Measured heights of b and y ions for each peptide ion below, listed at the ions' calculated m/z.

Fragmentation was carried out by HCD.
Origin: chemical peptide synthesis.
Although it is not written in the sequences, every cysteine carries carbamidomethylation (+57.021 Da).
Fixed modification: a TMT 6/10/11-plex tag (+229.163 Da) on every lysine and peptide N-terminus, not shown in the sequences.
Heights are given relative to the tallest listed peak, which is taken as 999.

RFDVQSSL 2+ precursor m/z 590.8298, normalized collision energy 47
132.102 = 545 (y1)
219.134 = 363 (y2)
374.221 = 182 (b4++)
386.271 = 272 (b1)
438.250 = 363 (b5++)
533.340 = 91 (b2)
648.367 = 999 (b3)
747.435 = 227 (b4)
875.494 = 45 (b5)

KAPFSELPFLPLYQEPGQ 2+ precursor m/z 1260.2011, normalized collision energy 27
147.076 = 80 (y1)
204.098 = 150 (y2)
301.151 = 969 (y3)
430.193 = 150 (y4)
558.252 = 110 (y5)
587.428 = 80 (b1)
658.465 = 120 (b2)
721.315 = 90 (y6)
738.437 = 160 (b9++)
794.979 = 549 (b10++)
843.505 = 40 (b11++)
900.047 = 180 (b12++)
902.586 = 30 (b4)
931.452 = 589 (y8)
981.579 = 120 (b13++)
1044.536 = 80 (y9)
1045.608 = 210 (b14++)
1110.130 = 999 (b15++)
1118.661 = 100 (b6)
1158.656 = 30 (b16++)
1187.167 = 50 (b17++)
1231.745 = 410 (b7)
1288.657 = 120 (y11)
1401.741 = 10 (y12)
1475.866 = 80 (b9)
1588.950 = 330 (b10)
1799.087 = 20 (b12)
1962.151 = 10 (b13)

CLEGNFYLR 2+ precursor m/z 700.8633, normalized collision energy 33
175.119 = 999 (y1)
288.203 = 90 (y2)
390.201 = 250 (b1)
451.266 = 30 (y3)
503.285 = 140 (b2)
632.328 = 220 (b3)
689.349 = 50 (b4)
769.399 = 260 (y6)
803.392 = 320 (b5)
898.442 = 100 (y7)
950.460 = 320 (b6)
1011.526 = 180 (y8)
1113.524 = 210 (b7)
1226.608 = 140 (b8)

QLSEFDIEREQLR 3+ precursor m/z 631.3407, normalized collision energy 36
120.081 = 170 (immonium F)
175.119 = 320 (y1)
288.203 = 50 (y2)
351.206 = 190 (y5++)
358.229 = 190 (b1)
416.262 = 70 (y3)
471.313 = 150 (b2)
472.270 = 999 (y7++)
529.783 = 20 (y8++)
545.304 = 120 (y4)
558.345 = 130 (b3)
603.317 = 260 (y9++)
674.359 = 50 (b9++)
687.387 = 340 (b4)
701.405 = 20 (y5)
711.355 = 90 (y11++)
738.880 = 70 (b10++)
767.897 = 160 (y12++)
802.910 = 260 (b11++)
834.456 = 70 (b5)
859.452 = 140 (b12++)
943.532 = 20 (y7)
949.483 = 539 (b6)
1191.609 = 40 (b8)